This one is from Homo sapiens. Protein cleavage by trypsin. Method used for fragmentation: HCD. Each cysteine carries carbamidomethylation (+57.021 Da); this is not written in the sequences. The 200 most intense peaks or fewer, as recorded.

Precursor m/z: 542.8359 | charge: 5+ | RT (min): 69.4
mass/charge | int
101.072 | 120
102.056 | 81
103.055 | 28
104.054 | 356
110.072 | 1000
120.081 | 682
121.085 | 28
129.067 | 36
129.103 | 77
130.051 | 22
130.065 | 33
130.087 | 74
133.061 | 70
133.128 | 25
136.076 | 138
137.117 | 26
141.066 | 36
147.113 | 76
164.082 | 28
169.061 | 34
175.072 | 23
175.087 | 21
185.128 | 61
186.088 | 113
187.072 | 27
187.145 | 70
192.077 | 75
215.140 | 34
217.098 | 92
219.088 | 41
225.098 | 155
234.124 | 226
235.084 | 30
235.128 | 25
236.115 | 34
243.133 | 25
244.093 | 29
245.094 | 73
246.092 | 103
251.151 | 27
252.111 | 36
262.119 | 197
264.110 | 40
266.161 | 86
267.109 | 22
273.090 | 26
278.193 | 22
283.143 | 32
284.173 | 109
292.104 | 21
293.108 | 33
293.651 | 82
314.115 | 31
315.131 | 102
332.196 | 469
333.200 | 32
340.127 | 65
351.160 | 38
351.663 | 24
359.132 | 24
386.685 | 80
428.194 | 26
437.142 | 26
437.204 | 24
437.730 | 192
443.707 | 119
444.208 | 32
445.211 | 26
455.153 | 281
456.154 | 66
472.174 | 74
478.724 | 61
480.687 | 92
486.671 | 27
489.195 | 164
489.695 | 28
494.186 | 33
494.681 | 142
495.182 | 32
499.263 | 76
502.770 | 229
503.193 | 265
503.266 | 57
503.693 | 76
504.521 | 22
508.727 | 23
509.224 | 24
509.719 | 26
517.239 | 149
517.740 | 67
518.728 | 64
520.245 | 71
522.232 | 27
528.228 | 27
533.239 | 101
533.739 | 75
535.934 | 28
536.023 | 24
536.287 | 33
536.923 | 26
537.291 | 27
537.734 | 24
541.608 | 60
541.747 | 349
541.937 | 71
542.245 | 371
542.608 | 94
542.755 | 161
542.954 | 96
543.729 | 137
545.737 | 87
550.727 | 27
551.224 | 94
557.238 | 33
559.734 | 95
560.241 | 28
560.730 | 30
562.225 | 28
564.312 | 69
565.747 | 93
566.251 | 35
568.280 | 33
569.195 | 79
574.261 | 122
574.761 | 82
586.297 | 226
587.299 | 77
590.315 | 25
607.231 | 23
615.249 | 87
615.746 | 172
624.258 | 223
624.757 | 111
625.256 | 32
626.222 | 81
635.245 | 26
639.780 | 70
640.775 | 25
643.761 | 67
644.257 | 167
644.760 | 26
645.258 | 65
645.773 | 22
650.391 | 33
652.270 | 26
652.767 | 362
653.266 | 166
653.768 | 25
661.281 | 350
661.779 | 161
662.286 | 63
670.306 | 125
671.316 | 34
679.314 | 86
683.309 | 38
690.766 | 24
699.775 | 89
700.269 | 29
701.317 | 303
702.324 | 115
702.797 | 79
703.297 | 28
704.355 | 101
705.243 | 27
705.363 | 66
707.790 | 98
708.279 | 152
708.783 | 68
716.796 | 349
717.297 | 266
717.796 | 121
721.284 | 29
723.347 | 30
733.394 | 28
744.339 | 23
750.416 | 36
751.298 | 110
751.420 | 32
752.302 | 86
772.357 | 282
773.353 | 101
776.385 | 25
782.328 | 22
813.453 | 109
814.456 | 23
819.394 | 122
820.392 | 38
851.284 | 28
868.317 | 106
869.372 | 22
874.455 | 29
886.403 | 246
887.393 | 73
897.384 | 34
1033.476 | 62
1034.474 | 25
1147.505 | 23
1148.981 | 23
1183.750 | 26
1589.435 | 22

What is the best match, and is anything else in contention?
HSDDNGQNHLEGQMNFNADSSQHK, 0.99

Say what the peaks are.
101.072: Q immonium | 102.056: E immonium | 104.054: M immonium | 110.072: H immonium | 120.081: F immonium | 121.085: F immonium iso1 | 129.103: y1-H2O | 130.087: y1-NH3 | 147.113: y1 | 169.061: internal-EG-H2O | 175.072: internal-SS | 186.088: internal-GQ | 187.072: internal-EG | 215.140: internal-LE-CO | 225.098: b2 | 234.124: internal-NF-CO | 235.128: internal-NF-CO iso1 | 243.133: internal-LE | 246.092: internal-MN | 251.151: internal-HL | 252.111: internal-NH | 262.119: internal-NF | 266.161: y2-H2O | 284.173: y2 | 293.651: y5^2 | 315.131: internal-EGQ | 340.127: b3 | 351.160: y6^2 | 351.663: y6^2 iso1 | 386.685: y7^2 | 437.142: b4-H2O | 443.707: y8^2 | 444.208: y8^2 iso1 | 455.153: b4 | 456.154: b4 iso1 | 494.186: b9-H2O^2 | 494.681: b9-NH3^2 | 495.182: b9-NH3^2 iso1 | 499.263: y4 | 503.193: b9^2 | 503.693: b9^2 iso1 | 508.727: y9-NH3^2 | 509.224: y9-NH3^2 iso1 | 517.239: y9^2 | 517.740: y9^2 iso1 | 550.727: b10-H2O^2 | 551.224: b10-NH3^2 | 559.734: b10^2 | 560.241: b10^2 iso1 | 565.747: y10-NH3^2 | 566.251: y10-NH3^2 iso1 | 568.280: y5-H2O | 569.195: b5 | 574.261: y10^2 | 574.761: y10^2 iso1 | 586.297: y5 | 587.299: y5 iso1 | 615.249: b11-H2O^2 | 615.746: b11-NH3^2 | 624.258: b11^2 | 624.757: b11^2 iso1 | 625.256: b11^2 iso2 | 626.222: b6 | 639.780: y11^2 | 643.761: b12-H2O^2 | 644.257: b12-NH3^2 | 644.760: b12-NH3^2 iso1 | 652.767: b12^2 | 653.266: b12^2 iso1 | 653.768: b12^2 iso2 | 683.309: y6-H2O | 701.317: y6 | 702.324: y6 iso1 | 707.790: b13-H2O^2 | 708.279: b13-NH3^2 | 708.783: b13-NH3^2 iso1 | 716.796: b13^2 | 717.297: b13^2 iso1 | 717.796: b13^2 iso2 | 772.357: y7 | 851.284: b8-NH3 | 868.317: b8 | 869.372: y8-NH3 | 886.403: y8 | 1033.476: y9 | 1034.474: y9 iso1 | 1147.505: y10

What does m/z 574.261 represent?
It is y10^2 at m/z 574.261: the last 10 residues (NFNADSSQHK), charge 2+.

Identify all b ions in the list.
b2, b3, b4, b5, b6, b8, b9, b10, b11, b12 and b13.

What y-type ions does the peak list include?
y1, y2, y4, y5, y6, y7, y8, y9, y10 and y11.